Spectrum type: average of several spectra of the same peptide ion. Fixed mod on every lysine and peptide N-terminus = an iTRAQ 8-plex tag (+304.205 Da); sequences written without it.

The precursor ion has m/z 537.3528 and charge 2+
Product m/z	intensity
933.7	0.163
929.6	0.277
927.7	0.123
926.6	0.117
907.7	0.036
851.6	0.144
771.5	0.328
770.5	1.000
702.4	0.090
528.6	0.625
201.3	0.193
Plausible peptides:
* LSVVPVR | possible, 60%
Peaks accounted for: 528.6 = precursor-H2O++

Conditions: The analysed material came from Arabidopsis thaliana. Fragmentation was done with CID. MS2 resolution: low (0.5 m/z tolerance).